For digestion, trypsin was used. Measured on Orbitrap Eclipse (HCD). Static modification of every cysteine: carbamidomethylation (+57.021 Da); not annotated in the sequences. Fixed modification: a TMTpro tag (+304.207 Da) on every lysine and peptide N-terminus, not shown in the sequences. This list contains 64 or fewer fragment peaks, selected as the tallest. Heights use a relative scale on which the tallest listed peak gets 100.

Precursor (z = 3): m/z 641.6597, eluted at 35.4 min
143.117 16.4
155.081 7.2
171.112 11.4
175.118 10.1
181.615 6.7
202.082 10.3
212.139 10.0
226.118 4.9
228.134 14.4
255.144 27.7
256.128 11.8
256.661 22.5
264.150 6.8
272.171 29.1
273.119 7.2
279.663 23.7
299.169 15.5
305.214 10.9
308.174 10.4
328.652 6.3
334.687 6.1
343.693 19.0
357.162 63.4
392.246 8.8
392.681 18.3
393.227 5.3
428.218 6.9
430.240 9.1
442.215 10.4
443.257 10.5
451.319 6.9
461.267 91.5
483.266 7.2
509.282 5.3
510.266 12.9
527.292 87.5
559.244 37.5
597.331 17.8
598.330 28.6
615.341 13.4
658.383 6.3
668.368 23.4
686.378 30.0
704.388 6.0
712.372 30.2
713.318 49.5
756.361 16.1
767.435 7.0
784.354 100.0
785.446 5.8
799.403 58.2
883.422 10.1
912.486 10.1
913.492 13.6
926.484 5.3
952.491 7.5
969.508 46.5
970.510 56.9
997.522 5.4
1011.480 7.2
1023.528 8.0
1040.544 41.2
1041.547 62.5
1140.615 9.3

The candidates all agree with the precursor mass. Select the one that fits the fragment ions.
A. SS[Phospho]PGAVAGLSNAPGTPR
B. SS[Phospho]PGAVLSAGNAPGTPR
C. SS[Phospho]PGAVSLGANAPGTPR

Answer: A

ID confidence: 98%
Identified fragments: 784.35: b5 | 461.27: b2-H3PO4 | 527.29: y5 | 799.40: y8 | 970.51: y10 isotope | 713.32: b4 | 969.51: y10 | 1040.54: y11 | 559.24: b2 | 712.37: y7 | 686.38: b5-H3PO4 | 272.17: y2 | 598.33: y6 | 255.14: y2-NH3 | 143.12: AV-CO internal | 756.36: a5 | 299.17: GAVA internal | 228.13: GAV internal | 615.34: b4-H3PO4 | 510.27: y5-NH3 | 256.13: PGT internal | 171.11: AV internal | 305.21: whole tag | 202.08: SN internal | 883.42: b6 | 175.12: y1 | 912.49: y9 | 430.24: y4 | 392.25: b1 | 1023.53: y11-NH3 | 952.49: y10-NH3 | 155.08: PG internal | 273.12: SNA internal | 1011.48: b8 | 264.15: y5^2 | 785.45: b6-H3PO4 | 509.28: y5-H2O | 226.12: PGA internal